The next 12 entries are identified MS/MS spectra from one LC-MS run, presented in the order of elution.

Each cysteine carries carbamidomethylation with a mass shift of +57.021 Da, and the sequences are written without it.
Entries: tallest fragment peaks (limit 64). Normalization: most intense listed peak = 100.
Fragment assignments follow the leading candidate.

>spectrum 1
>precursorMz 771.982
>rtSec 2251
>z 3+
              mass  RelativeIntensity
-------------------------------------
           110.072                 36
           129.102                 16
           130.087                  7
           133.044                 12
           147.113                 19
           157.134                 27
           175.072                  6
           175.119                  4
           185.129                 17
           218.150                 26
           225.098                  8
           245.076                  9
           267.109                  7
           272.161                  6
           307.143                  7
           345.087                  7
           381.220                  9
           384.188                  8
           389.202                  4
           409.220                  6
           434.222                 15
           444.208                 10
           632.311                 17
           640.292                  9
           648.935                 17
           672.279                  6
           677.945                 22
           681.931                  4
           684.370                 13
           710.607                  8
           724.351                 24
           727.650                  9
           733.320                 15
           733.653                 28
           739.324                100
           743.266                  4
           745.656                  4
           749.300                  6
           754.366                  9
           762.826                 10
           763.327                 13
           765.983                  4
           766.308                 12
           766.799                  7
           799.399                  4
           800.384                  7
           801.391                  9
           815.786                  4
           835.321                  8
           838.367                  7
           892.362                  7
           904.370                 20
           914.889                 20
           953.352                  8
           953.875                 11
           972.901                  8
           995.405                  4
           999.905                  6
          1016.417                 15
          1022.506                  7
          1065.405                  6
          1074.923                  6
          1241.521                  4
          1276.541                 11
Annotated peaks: Imm-H (110.072) | y1-H2O+ (129.102) | y1-NH3+ (130.087) | y1+ (147.113) | a2+ (157.134) | b2+ (185.129) | y2+ (218.150) | internal SH (225.098) | internal DE (245.076) | b3+ (272.161) | b4+ (409.220) | y4+ (434.222) | y6+ (684.370) | y18+++ (710.607) | precursor-H3PO4+++ (739.324) | precursor-H2O+++ (765.983) | precursor-NH3+++ (766.308) | b14-H3PO4++ (766.799) | y7+ (799.399) | b14++ (815.786) | b15-H3PO4++ (835.321) | b8+ (838.367) | y16-H3PO4++ (904.370) | y16++ (953.352) | y17-H3PO4++ (972.901) | b18-H3PO4++ (999.905) | y18-H3PO4++ (1016.417) | y18++ (1065.405) | y11-H3PO4+ (1241.521)
Candidates, best first:
1. ALSHGEENHS[Phospho]DEEDHLSEAK: 95%
PTMs: phosphorylation on S10 | Cleavages seen: 9 of 19 | Protein: Zinc finger CCCH-type containing 18 (ZC3H18, A0A8V0XY26) | Location: 54-73 | Protein's organism: Gallus gallus | Stretches of unproven order: A1-L2, G5-N8, H9-E13, H15-L16, S17-E18

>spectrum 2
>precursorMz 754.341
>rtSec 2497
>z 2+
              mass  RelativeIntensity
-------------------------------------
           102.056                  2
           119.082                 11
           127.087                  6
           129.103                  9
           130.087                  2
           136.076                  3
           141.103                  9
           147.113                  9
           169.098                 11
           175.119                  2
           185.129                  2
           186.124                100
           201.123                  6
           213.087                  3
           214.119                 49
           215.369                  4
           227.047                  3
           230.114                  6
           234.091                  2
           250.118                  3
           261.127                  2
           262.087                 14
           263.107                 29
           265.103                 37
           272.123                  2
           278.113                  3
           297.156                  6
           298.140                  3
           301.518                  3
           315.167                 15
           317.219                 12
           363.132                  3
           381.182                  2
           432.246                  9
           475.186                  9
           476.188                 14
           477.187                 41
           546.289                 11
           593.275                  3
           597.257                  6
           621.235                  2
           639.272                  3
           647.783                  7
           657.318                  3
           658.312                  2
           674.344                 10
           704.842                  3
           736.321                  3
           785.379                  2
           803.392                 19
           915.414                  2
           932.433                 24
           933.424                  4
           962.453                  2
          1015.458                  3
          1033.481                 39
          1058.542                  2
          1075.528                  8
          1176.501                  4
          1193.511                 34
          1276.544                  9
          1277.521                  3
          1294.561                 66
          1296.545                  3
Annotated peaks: Imm-E (102.056) | y1-H2O+ (129.103) | y1-NH3+ (130.087) | y1+ (147.113) | a2+ (186.124) | internal VT (201.123) | b2+ (214.119) | internal TC-CO (234.091) | internal TC (262.087) | b3-H2O+ (297.156) | b3-NH3+ (298.140) | b3+ (315.167) | y3+ (317.219) | internal TCT (363.132) | y4+ (432.246) | y5+ (546.289) | y10++ (597.257) | y11-NH3++ (639.272) | y11++ (647.783) | y6-NH3+ (657.318) | y6+ (674.344) | y7-H2O+ (785.379) | y7+ (803.392) | y8-NH3+ (915.414) | y8+ (932.433) | y9+ (1033.481) | y10+ (1193.511) | y11-H2O+ (1276.544) | y11-NH3+ (1277.521) | y11+ (1294.561)
Candidates, best first:
1. NVTCTEEQNN[Deamidated]GLK: 99%
PTMs: deamidation on N10 | Cleavages seen: 10 of 12 | Protein: RNA polymerase II subunit A C-terminal domain phosphatase (CTDP1, A0A8V0Y1D0) | Location: 369-381 | Protein's organism: Gallus gallus | Stretches of unproven order: N1-V2, G11-L12

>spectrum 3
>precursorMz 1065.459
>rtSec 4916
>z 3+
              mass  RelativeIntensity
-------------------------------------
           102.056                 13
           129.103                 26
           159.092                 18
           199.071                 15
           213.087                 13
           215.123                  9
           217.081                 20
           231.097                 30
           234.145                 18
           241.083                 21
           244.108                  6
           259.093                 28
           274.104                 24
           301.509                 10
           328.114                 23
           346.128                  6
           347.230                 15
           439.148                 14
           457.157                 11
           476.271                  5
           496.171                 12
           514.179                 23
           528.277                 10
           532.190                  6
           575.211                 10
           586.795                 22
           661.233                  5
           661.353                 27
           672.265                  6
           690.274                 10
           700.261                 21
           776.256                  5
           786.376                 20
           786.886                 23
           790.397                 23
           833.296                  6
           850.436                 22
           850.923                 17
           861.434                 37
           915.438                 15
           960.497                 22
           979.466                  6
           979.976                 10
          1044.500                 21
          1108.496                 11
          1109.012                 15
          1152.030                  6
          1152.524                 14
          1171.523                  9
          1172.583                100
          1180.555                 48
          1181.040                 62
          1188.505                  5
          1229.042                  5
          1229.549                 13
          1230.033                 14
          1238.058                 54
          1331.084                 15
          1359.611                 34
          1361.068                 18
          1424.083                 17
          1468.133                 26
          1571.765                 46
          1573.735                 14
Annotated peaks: a1+ (102.056) | y1-H2O+ (129.103) | Imm-W (159.092) | internal ES-H2O (199.071) | internal PD (213.087) | internal ES (217.081) | a2+ (231.097) | y2+ (234.145) | b2-H2O+ (241.083) | internal GW (244.108) | b2+ (259.093) | internal SEG (274.104) | b3-H2O+ (328.114) | b3+ (346.128) | y3+ (347.230) | b4-H2O+ (457.157) | y4+ (476.271) | b5-H2O+ (514.179) | b5+ (532.190) | y11++ (586.795) | y6+ (661.353) | b6-H2O+ (700.261) | y15++ (786.376) | y7+ (790.397) | b7+ (833.296) | y16++ (850.436) | y8+ (861.434) | y9+ (960.497) | y18++ (979.466) | y18++ isotope (979.976) | y21++ (1152.030) | y21++ isotope (1152.524) | y22-H2O++ (1171.523) | y11+ (1172.583) | y22++ (1180.555) | y23-H2O++ (1229.042) | y23-NH3++ (1229.549) | y23++ (1238.058) | y24++ (1331.084) | y25++ (1359.611) | y15+ (1571.765)
Candidates, best first:
1. EESEGWDGSEEEEKPSSQPDVAEGQELSK with an M+2 precursor: 99%
PTMs: none | Cleavages seen: 18 of 28 | Protein: Folliculin (FLCN, E1BQH1) | Location: 294-322 | Protein's organism: Gallus gallus | Stretches of unproven order: S9-E11, P15-Q18, P19-D20, G24-Q25, S28-K29

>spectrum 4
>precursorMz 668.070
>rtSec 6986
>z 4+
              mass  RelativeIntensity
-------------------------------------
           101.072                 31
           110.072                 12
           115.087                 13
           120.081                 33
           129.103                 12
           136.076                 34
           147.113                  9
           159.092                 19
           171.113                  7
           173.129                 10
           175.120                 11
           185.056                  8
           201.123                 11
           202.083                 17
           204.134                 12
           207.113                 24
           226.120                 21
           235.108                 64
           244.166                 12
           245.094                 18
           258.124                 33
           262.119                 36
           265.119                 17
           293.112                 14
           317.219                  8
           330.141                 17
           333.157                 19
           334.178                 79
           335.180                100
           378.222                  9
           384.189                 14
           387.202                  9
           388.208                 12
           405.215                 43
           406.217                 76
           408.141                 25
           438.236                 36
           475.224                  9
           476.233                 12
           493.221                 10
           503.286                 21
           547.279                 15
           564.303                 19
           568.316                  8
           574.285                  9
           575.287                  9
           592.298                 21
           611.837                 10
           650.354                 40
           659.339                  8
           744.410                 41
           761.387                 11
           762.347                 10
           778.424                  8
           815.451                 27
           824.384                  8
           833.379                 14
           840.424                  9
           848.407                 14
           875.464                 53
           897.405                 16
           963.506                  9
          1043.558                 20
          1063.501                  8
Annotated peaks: Imm-Q (101.072) | Imm-H (110.072) | Imm-F (120.081) | y1-H2O+ (129.103) | y1+ (147.113) | b2-NH3+ (185.056) | b2+ (202.083) | y2+ (204.134) | y3+ (317.219) | b3+ (330.141) | internal QFG (333.157) | internal PSAQ (384.189) | y8++ (438.236) | y5+ (503.286) | y6+ (650.354) | y7-NH3+ (761.387) | b7+ (762.347) | b16-H2O++ (824.384) | b16++ (833.379) | y16-NH3++ (848.407) | y8+ (875.464) | b17++ (897.405)
Candidates, best first:
1. SNQLFN[Deamidated]GHGGHLM[Oxidation]PSAQPQFGELGK with an M+1 precursor: 90%
PTMs: deamidation on N6 and oxidation on M13 | Cleavages seen: 10 of 24 | Stretches of unproven order: S1-N2, L4-G7, H8-A16, P18-Q19, G21-E22

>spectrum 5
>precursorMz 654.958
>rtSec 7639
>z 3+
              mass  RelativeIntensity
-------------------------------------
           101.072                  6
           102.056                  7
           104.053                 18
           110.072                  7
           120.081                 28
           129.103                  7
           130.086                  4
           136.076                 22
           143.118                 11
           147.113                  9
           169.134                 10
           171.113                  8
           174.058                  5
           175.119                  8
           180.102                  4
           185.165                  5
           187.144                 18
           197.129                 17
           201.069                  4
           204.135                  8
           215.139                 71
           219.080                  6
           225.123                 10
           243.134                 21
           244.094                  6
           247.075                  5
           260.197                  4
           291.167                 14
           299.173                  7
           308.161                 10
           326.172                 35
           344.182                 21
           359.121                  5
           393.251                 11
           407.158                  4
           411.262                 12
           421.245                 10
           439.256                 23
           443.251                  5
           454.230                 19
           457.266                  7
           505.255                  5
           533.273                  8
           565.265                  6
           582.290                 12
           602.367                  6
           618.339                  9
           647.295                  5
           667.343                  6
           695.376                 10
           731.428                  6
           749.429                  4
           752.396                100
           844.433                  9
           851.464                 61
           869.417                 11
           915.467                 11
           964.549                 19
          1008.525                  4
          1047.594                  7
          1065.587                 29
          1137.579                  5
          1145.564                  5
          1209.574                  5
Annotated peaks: Imm-E (102.056) | Imm-M (104.053) | Imm-H (110.072) | Imm-F (120.081) | y1-H2O+ (129.103) | y1-NH3+ (130.086) | Imm-Y (136.076) | y1+ (147.113) | a2+ (219.080) | b2+ (247.075) | y2+ (260.197) | y7+ (844.433) | y8+ (915.467) | y10+ (1209.574)
Candidates, best first:
1. MDGGEYVFM[Oxidation]AGEFNHLK with an M+2 precursor: 85%
2. anything else: 15%
PTMs: oxidation on M9 | Cleavages seen: 6 of 16 | Protein: 2,4-dienoyl-CoA reductase [(3E)-enoyl-CoA-producing], mitochondrial (DECR1, A0A8V0YG03) | Location: 327-343 | Protein's organism: Gallus gallus | Stretches of unproven order: M1-D2, G3-V7, F8-M9, G11-H15

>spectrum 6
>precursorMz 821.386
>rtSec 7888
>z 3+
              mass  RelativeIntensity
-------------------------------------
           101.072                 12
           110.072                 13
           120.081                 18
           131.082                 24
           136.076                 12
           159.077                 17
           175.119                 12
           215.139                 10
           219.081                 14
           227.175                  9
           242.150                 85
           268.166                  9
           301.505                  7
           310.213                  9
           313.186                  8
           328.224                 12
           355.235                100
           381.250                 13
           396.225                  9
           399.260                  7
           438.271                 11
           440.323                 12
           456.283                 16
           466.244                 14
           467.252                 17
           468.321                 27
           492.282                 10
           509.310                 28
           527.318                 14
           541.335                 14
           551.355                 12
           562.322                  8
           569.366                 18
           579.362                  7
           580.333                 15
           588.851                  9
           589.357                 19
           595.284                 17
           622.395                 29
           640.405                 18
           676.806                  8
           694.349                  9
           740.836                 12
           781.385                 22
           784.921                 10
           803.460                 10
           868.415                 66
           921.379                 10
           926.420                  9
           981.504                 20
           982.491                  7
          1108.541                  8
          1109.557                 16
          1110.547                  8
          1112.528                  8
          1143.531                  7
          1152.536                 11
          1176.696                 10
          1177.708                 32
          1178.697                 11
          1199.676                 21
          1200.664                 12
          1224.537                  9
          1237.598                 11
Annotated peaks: Imm-Q (101.072) | Imm-H (110.072) | a2+ (131.082) | Imm-Y (136.076) | b2+ (159.077) | y1+ (175.119) | internal ILQ (355.235) | y4+ (466.244) | y5+ (595.284) | b13++ (676.806) | y6+ (694.349) | b14++ (740.836) | y7+ (781.385) | y8+ (868.415) | y9+ (981.504) | y10+ (1109.557) | y21-NH3++ (1143.531) | b12+ (1224.537) | y11+ (1237.598)
Candidates, best first:
1. SAGGDGQQCHILQQISSVEGAYR with an M+1 precursor: 85%
2. anything else: 15%
PTMs: only the fixed ones | Cleavages seen: 10 of 22 | Protein: Signal transducer and activator of transcription (STAT6, A0A8V1A4W2) | Location: 202-224 | Protein's organism: Gallus gallus | Stretches of unproven order: S1-A2, G3-L12, G20-Y22

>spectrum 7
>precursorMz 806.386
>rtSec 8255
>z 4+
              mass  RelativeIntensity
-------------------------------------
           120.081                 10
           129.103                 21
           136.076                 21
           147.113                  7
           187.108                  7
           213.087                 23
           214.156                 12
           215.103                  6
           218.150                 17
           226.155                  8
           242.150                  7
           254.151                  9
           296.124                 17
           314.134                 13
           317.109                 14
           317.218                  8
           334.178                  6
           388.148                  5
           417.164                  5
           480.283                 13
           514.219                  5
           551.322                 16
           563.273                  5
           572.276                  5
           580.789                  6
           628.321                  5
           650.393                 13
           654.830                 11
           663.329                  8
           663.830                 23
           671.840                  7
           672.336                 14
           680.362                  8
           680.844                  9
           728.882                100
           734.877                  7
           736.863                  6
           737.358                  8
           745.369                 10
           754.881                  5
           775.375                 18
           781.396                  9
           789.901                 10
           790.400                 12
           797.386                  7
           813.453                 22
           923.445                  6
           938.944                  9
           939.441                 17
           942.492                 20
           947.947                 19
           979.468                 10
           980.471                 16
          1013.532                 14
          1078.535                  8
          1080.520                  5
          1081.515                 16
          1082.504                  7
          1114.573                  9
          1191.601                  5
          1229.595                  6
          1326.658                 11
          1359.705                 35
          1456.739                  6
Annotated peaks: Imm-F (120.081) | y1-H2O+ (129.103) | Imm-Y (136.076) | y1+ (147.113) | internal DP (213.087) | a2+ (214.156) | y2+ (218.150) | b2+ (242.150) | internal PDT-H2O (296.124) | internal PDT (314.134) | internal SGGD (317.109) | y3+ (317.218) | internal YVA (334.178) | internal DTAE (417.164) | y4+ (480.283) | internal PDTAE (514.219) | y5+ (551.322) | b10-NH3++ (572.276) | b10++ (580.789) | b11-H2O++ (628.321) | y6+ (650.393) | y12-H2O++ (654.830) | y12++ (663.830) | b12-H2O++ (671.840) | b12-NH3++ (672.336) | b12++ (680.844) | b13-H2O++ (745.369) | b14++ (789.901) | b14++ isotope (790.400) | y7+ (813.453) | b18-H2O++ (938.944) | b18-NH3++ (939.441) | y8+ (942.492) | b18++ (947.947) | y9+ (1013.532) | y10+ (1114.573) | y11+ (1229.595) | y12+ (1326.658)
Candidates, best first:
1. QIIANHHMQSISFASGGDPDTAEYVAYVAK with an M+2 precursor: 85%
2. anything else: 15%
PTMs: none | Cleavages seen: 16 of 29 | Stretches of unproven order: Q1-I2, I3-S10, I11-S12, F13-A14, S15-D18

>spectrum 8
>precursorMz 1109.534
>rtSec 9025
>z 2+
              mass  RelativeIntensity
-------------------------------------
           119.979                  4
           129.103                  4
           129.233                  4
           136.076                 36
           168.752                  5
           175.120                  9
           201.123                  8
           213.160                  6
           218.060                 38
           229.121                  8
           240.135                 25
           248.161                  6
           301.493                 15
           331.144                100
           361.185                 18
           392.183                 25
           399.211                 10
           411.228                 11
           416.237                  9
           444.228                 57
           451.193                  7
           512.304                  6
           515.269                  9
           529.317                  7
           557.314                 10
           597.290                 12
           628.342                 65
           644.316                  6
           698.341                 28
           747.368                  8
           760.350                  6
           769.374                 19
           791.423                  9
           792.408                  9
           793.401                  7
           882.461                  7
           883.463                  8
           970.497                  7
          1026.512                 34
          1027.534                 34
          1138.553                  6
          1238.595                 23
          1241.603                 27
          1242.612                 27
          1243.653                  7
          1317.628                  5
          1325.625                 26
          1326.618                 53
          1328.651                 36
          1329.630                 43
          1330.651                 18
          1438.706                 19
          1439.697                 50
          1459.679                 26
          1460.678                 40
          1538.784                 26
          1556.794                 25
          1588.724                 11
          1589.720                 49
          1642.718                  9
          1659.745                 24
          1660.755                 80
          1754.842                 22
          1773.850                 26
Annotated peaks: y1-H2O+ (129.103) | Imm-Y (136.076) | internal SL (201.123) | b2+ (218.060) | y2+ (248.161) | b3+ (331.144) | y3+ (411.228) | a4+ (416.237) | b4+ (444.228) | a5+ (529.317) | b5+ (557.314) | y5+ (597.290) | y6+ (698.341) | y7+ (769.374) | y8+ (882.461) | y8+ isotope (883.463) | y10+ (1026.512) | y12+ (1241.603) | y12+ isotope (1242.612) | y14+ (1459.679) | y14+ isotope (1460.678) | y15+ (1588.724) | y15+ isotope (1589.720) | y16-NH3+ (1642.718) | y16+ (1659.745) | y16+ isotope (1660.755) | y17-H2O+ (1754.842)
Candidates, best first:
1. GCLLIAEMSSQGSLATGEYTK with an M+2 precursor: 99%
PTMs: only the fixed ones | Cleavages seen: 14 of 20 | Stretches of unproven order: G1-C2, M8-S9, S10-Q11, G12-S13, G17-E18, T20-K21

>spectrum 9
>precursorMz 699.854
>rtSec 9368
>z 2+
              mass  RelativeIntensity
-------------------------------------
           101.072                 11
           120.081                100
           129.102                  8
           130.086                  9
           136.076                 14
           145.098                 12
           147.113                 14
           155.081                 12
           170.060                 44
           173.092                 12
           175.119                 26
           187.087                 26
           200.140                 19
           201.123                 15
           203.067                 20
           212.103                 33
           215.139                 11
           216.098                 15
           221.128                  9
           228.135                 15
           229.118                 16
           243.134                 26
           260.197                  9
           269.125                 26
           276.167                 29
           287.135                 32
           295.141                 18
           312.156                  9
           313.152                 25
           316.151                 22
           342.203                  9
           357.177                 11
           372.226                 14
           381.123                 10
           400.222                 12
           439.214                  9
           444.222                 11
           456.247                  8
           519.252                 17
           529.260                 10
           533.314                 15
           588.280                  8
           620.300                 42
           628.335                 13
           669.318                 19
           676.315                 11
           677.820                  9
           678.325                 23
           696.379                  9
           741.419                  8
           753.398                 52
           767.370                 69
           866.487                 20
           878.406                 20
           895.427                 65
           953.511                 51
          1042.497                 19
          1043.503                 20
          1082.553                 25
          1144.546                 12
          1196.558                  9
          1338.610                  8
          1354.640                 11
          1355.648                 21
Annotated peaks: y1-H2O+ (129.102) | y1-NH3+ (130.086) | Imm-Y (136.076) | y1+ (147.113) | b2+ (203.067) | y2+ (260.197) | b3+ (316.151) | y4+ (533.314) | y5+ (696.379) | y6+ (753.398) | y7+ (866.487) | y8+ (953.511) | y9+ (1082.553)
Candidates, best first:
1. SDLESLGYCLLK with an M+1 precursor: 99%
PTMs: only the fixed ones | Cleavages seen: 9 of 11 | Protein: VRK serine/threonine kinase 3 (VRK3, A0A8V0Z9B7) | Location: 349-360 | Protein's organism: Gallus gallus | Stretches of unproven order: S1-D2, C9-L10

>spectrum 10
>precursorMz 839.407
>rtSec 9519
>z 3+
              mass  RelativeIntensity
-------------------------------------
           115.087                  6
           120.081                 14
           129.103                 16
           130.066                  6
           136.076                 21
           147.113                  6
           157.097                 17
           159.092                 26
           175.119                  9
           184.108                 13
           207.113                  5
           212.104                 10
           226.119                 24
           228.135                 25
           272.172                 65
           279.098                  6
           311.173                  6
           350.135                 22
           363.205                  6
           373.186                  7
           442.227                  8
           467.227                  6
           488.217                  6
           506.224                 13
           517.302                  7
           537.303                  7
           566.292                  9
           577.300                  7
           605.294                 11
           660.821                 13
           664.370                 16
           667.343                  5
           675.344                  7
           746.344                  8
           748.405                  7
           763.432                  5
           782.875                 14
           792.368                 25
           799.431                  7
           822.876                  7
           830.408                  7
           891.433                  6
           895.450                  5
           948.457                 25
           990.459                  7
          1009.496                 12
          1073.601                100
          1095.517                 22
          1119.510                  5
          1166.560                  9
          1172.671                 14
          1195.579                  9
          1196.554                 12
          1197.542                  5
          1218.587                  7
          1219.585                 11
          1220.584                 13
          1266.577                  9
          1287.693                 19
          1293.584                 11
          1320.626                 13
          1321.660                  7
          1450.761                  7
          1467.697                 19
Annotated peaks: Imm-F (120.081) | Imm-W (159.092) | y1+ (175.119) | internal PQF (373.186) | b4+ (467.227) | b5+ (566.292) | y12++ (660.821) | b6+ (667.343) | b7-H2O+ (748.405) | y7+ (792.368) | y8+ (891.433) | b8+ (895.450) | y9+ (948.457) | b19-NH3++ (990.459) | b10+ (1009.496) | y10+ (1095.517) | b11+ (1195.579) | y12+ (1320.626)
Candidates, best first:
1. TN[Deamidated]HLVTVEGGWPQFGVGSEICAR with an M+1 precursor: 90%
PTMs: deamidation on N2 | Cleavages seen: 11 of 22 | Protein: Pyruvate dehydrogenase E1 component subunit beta (PDHB, A0A1D5P1U2) | Location: 286-308 | Protein's organism: Gallus gallus | Stretches of unproven order: T1-L4, V7-E8, P12-Q13, G17-A22

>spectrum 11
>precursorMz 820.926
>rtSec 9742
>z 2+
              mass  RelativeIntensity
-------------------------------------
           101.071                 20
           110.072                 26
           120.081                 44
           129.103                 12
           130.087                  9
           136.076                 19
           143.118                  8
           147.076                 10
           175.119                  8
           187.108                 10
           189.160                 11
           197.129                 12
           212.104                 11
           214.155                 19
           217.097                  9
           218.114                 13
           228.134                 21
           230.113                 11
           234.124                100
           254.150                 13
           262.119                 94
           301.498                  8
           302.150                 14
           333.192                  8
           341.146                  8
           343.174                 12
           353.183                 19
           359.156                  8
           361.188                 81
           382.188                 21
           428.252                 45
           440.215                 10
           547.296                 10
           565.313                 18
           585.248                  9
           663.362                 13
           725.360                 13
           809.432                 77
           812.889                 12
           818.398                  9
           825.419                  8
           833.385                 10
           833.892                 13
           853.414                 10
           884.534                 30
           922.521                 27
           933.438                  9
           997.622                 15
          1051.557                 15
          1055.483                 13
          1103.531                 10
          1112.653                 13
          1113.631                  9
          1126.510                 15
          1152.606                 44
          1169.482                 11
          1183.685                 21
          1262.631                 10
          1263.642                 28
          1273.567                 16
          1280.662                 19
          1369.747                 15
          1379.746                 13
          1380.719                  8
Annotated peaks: Imm-Q (101.071) | Imm-H (110.072) | Imm-F (120.081) | y1+ (147.076) | internal QT-H2O (212.104) | y2+ (218.114) | internal VQ (228.134) | internal QT (230.113) | a2+ (234.124) | b2+ (262.119) | a3+ (333.192) | internal QTE-H2O (341.146) | b3-H2O+ (343.174) | internal QTE (359.156) | b3+ (361.188) | internal PFH (382.188) | y4+ (428.252) | y5+ (565.313) | internal PFHPLA (663.362) | y7+ (809.432) | y8+ (922.521) | y9+ (1051.557) | y10+ (1152.606) | y11-NH3+ (1263.642) | y11+ (1280.662) | y12+ (1379.746)
Candidates, best first:
1. NFVQTELPFHPLAQ: 99%
PTMs: none | Cleavages seen: 10 of 13 | Protein: Sortilin (SORT1, A0A8V0ZV62) | Location: 157-170 | Protein's organism: Gallus gallus | Stretches of unproven order: N1-F2, P8-F9, P11-L12

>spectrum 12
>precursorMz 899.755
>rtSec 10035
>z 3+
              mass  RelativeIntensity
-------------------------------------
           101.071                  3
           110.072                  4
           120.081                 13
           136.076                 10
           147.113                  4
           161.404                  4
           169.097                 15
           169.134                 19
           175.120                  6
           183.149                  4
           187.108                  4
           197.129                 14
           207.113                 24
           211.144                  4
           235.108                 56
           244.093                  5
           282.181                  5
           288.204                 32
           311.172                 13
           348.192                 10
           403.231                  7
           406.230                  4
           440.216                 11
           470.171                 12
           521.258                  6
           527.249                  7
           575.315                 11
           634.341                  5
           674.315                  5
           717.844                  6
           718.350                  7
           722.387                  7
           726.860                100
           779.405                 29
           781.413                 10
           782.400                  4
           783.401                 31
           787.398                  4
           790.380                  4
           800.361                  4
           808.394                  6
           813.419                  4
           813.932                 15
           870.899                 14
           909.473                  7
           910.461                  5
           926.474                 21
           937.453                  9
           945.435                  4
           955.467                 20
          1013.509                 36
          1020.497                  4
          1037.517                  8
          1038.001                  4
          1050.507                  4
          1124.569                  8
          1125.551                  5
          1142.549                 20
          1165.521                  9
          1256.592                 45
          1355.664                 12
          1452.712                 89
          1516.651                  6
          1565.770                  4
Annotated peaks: Imm-Q (101.071) | Imm-H (110.072) | Imm-F (120.081) | y1+ (147.113) | b2+ (244.093) | y4+ (406.230) | y5+ (521.258) | y6+ (634.341) | y7+ (781.413) | b8-H2O+ (790.380) | b8+ (808.394) | y15++ (870.899) | y8+ (909.473) | b9-H2O+ (937.453) | b9+ (955.467) | y9-NH3+ (1020.497) | y9+ (1037.517) | y10+ (1124.569)
Candidates, best first:
1. ENSGVLHAFPPCDFSQQFLDSTAK with an M+2 precursor: 90%
PTMs: only the fixed ones | Cleavages seen: 11 of 23 | Protein: RNA-binding protein 15 (RBM15, A0A8V1ABA2) | Location: 913-936 | Protein's organism: Gallus gallus | Stretches of unproven order: E1-N2, S3-A8, P10-F14, S21-A23

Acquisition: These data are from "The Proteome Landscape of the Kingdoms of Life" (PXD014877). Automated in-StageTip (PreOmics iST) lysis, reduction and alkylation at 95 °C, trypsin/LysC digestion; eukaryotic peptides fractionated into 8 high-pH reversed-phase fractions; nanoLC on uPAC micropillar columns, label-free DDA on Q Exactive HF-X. Conditions of this sample: organism: Gallus gallus; fraction: high-pH fraction 7. Digestion was done with trypsin. Fragmented using HCD.